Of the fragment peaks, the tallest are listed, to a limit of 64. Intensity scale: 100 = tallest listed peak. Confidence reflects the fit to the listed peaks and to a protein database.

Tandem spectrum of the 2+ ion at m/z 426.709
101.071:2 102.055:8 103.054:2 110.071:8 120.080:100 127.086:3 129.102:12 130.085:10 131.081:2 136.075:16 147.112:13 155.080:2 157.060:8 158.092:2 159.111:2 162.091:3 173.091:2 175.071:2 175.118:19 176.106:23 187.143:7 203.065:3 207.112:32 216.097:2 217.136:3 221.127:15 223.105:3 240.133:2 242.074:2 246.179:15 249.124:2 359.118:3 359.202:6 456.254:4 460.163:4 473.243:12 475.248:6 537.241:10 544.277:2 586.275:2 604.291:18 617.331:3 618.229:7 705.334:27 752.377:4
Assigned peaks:
- 147.112: y1 +K
- 246.179: y2 +V
- 475.248: y4 +ND
- 604.291: y5 +E
- 705.334: y6 +T
- 249.124: b2 +FT
- 129.102: y1-H2O
- 130.085: y1-NH3
- 586.275: y5-H2O
- 221.127: a2
- 359.118: internal-END
- 460.163: internal-TEND
- 102.055: immonium E
- 120.080: immonium F
Peptide: FTENDVK (near certain, 99%)
PTMs: none
Formula: C37H57N9O14
Monoisotopic mass: 851.4025 Da
Organism: Vibrio cholerae
Observed mass: 851.403 Da
Order not shown by the fragments: N4-D5

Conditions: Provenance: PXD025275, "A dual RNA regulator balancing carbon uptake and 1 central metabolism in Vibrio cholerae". Source species: Vibrio cholerae O1 biovar El Tor str. N16961. Sample details: material: cell lysate immunoprecipitate; genotype: wild type with empty vector control; treatment: anti-FLAG pull-down; medium: LB; time: mid-log phase. Digestion was done with trypsin. MS/MS on Q Exactive Plus, fragmentation by HCD.